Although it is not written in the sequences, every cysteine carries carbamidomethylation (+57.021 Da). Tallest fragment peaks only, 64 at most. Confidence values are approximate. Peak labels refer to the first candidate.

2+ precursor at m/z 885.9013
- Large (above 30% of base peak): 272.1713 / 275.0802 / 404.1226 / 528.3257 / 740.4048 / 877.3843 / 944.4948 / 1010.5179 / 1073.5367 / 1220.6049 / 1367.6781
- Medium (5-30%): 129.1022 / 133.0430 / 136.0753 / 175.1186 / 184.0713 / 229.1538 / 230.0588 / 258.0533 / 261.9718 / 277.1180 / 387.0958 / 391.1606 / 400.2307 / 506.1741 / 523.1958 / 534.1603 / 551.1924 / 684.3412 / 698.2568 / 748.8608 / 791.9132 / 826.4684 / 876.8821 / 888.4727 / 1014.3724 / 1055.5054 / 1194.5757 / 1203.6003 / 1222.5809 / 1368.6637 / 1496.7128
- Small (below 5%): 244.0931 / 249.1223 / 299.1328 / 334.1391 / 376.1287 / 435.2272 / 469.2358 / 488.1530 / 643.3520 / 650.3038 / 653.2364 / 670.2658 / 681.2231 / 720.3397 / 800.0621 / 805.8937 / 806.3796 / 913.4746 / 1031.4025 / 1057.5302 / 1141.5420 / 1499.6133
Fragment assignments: 175.1186 -> y1 | 272.1713 -> y2 | 400.2307 -> y3 | 528.3257 -> y4 | 643.3520 -> y5 | 740.4048 -> y6 | 944.4948 -> y8 | 1073.5367 -> y9 | 1220.6049 -> y10 | 1367.6781 -> y11 | 684.3412 -> y11²⁺ | 1496.7128 -> y12 | 748.8608 -> y12²⁺ | 275.0802 -> b2 | 404.1226 -> b3 | 551.1924 -> b4 | 698.2568 -> b5 | 1031.4025 -> b8 | 1499.6133 -> b12 | 258.0533 -> b2-NH3 | 387.0958 -> b3-NH3 | 534.1603 -> b4-NH3 | 1014.3724 -> b8-NH3 | 133.0430 -> a1 | 376.1287 -> a3 | 523.1958 -> a4 | 670.2658 -> a5 | 877.3843 -> precursor-NH3²⁺ | 244.0931 -> int. NE | 249.1223 -> int. EF-CO | 277.1180 -> int. EF | 334.1391 -> int. FEG | 391.1606 -> int. NEF
Peptide matches:
1) CNEFFEGFPDKQPR, probability 99%
Cleavages seen: 11 of 13 | Protein match: Protein S100-A4 (S100A4, P26447) | Residues: 86-99 | Neutral mass: 1769.788 Da | Order not fixed by the main ion series: C1-N2, G7-F8

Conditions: Sample from Homo sapiens. Sample details: material: peripheral blood mononuclear cell nuclear extract; treatment: none (nuclear proteome); extract: nuclear extract, FASP digest; method: label-free, UPS2 spike-in. Fragmentation mode: HCD.